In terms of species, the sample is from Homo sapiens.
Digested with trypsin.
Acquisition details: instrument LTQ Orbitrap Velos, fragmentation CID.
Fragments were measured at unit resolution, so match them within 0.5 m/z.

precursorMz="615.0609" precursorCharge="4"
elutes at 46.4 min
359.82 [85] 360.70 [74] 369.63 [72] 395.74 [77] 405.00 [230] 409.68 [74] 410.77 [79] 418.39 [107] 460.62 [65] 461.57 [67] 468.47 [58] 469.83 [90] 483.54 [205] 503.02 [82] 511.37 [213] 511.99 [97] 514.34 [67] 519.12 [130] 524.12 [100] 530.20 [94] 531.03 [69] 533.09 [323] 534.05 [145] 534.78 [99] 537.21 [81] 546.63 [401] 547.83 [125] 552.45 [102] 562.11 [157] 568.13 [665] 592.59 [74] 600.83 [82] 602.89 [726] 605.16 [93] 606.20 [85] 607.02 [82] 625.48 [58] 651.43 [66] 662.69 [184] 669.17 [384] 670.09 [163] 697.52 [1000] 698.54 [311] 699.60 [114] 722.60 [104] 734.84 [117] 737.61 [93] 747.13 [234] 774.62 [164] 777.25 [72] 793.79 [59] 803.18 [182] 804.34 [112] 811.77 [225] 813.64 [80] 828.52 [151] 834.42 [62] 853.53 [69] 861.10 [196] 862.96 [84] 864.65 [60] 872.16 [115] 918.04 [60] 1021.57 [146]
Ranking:
1) HAGKETIVEVGSDLPDSGKGFASR - very high
Mods: none | Formula: C105H169N31O37 | Mass error: -6.1 ppm | Share of listed intensity explained: 40% | Organism: Homo sapiens | Residues whose order the peaks leave open: H1-I7, P15-K19, G20-R24
Fragment annotation: 483.54: b9²⁺; 511.37: y10²⁺; 533.09: b10²⁺; 537.21: y5; 568.13: y11²⁺; 605.16: b12²⁺; 625.48: y12²⁺; 662.69: b13²⁺; 669.17: y13²⁺; 697.52: y14²⁺; 747.13: y15²⁺; 811.77: y16²⁺; 861.10: y17²⁺; 1021.57: y10